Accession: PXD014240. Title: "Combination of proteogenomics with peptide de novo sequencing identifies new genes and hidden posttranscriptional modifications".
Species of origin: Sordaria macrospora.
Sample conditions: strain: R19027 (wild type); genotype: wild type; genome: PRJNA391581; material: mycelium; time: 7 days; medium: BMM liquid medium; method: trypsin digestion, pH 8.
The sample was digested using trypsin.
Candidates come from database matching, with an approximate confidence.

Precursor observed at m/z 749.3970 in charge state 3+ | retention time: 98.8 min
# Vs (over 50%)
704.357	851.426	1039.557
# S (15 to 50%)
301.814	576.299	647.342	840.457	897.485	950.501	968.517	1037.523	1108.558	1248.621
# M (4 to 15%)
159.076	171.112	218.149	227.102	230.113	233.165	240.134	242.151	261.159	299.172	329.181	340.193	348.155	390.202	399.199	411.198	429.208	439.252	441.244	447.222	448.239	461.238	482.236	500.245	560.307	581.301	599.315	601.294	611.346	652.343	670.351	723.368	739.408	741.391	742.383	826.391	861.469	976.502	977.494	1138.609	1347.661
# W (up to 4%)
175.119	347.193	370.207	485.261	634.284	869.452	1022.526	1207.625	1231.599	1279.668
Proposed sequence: TGAAGAAVAAVGAAVASVFGAGATEAK - 99%
Modifications: none; Calculated mass: 2245.1703 Da; Source protein: tRNA-dihydrouridine(16/17) synthase [NAD(P)(+)] (SMACR_00151, A0A8S8ZJ44); Residues: 568-594
Ions assigned: 851.426 y9; 1039.557 b14; 704.357 y8; 647.342 y7; 1037.523 y11; 897.485 b12; 1108.558 y12; 968.517 b13; 576.299 y6; 950.501 y10; 840.457 b11; 741.391 b10; 448.239 y4; 670.351 b9; 599.315 b8; 230.113 b3; 218.149 y2; 1138.609 b15; 411.198 b6-H2O; 159.076 b2; 500.245 b7; 482.236 b7-H2O; 171.112 internal-AV; 329.181 y3-H2O; 652.343 b9-H2O; 429.208 b6; 581.301 b8-H2O; 242.151 internal-AAV; 299.172 internal-GAAV; 723.368 b10-H2O; 347.193 y3; 1207.625 y13
Further peaks fit a co-eluting peptide: IFEAVPELVGGSADLTGSNLTR, charge 3, m/z 749.40; its peaks: 175.119 y1; 261.159 b2; 390.202 b3; 461.238 b4; 560.307 b5; 976.502 y9; 1248.621 y13